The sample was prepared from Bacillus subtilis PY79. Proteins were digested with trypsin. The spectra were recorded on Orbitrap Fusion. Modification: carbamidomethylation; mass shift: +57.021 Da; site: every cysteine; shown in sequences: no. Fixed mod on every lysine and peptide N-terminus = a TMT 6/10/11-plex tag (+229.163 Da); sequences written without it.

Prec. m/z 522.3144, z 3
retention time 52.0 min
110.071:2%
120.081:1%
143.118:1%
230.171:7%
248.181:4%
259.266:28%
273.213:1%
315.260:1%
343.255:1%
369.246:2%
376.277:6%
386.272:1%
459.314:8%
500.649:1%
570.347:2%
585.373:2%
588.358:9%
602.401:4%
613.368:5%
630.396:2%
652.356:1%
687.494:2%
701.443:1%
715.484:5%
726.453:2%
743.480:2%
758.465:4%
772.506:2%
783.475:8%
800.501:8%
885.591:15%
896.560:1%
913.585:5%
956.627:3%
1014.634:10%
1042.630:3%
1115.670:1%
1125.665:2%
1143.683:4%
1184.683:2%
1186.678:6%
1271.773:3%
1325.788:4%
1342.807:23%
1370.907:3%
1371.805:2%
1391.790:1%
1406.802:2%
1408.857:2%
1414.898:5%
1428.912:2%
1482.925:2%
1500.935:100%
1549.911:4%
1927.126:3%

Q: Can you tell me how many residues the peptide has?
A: It has 9 residues.

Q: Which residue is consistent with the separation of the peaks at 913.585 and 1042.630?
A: Here the gap is 129.045, a match for glutamate (E) with its residue mass of 129.043.

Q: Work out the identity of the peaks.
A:
  376.277 y1 +K
  652.356 y3 +EM[+15.9949]
  386.272 b1 +R
  630.396 b3 +PF
  743.480 b4 +L
  800.501 b5 +G
  913.585 b6 +I
  1042.630 b7 +E
  459.314 y2-CH4SO
  588.358 y3-CH4SO
  701.443 y4-CH4SO
  758.465 y5-CH4SO
  1115.670 y8-CH4SO
  613.368 b3-NH3
  726.453 b4-NH3
  783.475 b5-NH3
  896.560 b6-NH3
  1125.665 b8-CH4SO
  602.401 a3
  715.484 a4
  772.506 a5
  885.591 a6
  1014.634 a7
  120.081 immonium F
  230.171 cleaved tag

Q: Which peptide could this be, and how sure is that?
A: RPFLGIEM[+15.9949]K
P(correct): 99%

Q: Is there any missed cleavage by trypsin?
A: No.